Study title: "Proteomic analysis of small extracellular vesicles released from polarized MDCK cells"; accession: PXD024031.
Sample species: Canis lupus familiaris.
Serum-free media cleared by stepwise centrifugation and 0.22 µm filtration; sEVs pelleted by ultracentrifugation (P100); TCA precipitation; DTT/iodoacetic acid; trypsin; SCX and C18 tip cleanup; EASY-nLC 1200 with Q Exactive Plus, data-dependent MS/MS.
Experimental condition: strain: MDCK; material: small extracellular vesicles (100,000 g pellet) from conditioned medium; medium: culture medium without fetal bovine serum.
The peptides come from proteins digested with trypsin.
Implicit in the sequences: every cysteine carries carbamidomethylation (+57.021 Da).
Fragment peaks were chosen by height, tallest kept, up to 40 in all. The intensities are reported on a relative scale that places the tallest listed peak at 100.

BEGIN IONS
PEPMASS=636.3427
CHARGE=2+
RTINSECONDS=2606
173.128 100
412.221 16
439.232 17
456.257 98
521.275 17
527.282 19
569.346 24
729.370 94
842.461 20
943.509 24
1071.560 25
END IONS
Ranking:
#1 SIQTICLPPSR (99%)
Formula: C54H94N16O17S
Calculated mass: 1270.6704 Da
Matched intensity: 96%
Bonds covered: 6 of 10
Neutral mass: 1270.671 Da
Order not fixed by the main ion series: S1-I2, P8-R11
Ion assignments:
  173.13 a2
  412.22 b4-H2O
  439.23 y4-NH3
  456.26 y4
  527.28 y9-H2O^2+
  569.35 y5
  729.37 y6
  842.46 y7
  943.51 y8
  1071.56 y9